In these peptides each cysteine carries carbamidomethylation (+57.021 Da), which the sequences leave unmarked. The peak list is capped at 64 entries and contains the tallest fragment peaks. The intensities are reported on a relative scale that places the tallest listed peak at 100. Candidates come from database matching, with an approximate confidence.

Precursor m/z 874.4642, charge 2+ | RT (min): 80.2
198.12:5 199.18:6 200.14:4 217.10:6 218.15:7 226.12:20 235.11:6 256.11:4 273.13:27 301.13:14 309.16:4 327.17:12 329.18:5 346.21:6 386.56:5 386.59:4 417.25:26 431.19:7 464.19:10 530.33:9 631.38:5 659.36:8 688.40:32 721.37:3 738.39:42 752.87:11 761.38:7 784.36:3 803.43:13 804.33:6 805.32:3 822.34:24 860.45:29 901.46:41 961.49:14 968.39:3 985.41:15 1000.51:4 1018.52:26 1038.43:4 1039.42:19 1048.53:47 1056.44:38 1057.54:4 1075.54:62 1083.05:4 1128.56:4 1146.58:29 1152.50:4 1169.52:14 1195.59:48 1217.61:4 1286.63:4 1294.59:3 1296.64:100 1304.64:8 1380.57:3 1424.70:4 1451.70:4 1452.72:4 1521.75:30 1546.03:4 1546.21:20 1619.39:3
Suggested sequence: IIPQTFFYPFAFTR
How sure: 99%
Modified residues: none | Molecular formula: C89H122N18O19 | Theoretical neutral mass: 1746.9134 Da | Precursor error: +0.3 ppm | Intensity explained: 38% | Bond coverage: 7 of 13 | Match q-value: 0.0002 | Protein: Putative threonine synthase (FUT82_09745, A0A0B7GSZ3) | Measured neutral mass: 1746.914 Da
Explained peaks:
738.39: y6
901.46: y7
1048.53: y8
1195.59: y9
1296.64: y10
1424.70: y11
1521.75: y12
761.38: y12(2+)
721.37: y6-17
752.87: y12-17(2+)
199.18: a2
309.16: internal PQT-18
327.17: internal PQT
784.36: internal PQTFFY

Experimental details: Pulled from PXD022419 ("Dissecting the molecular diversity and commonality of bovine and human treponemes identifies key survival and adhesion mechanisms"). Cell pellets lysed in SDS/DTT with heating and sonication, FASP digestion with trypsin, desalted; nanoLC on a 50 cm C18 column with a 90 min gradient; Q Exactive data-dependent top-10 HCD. Recorded for this sample: organism: Treponema phagedenis; material: cell pellet. Proteins were digested with trypsin. Measurements were performed with Q Exactive as the instrument.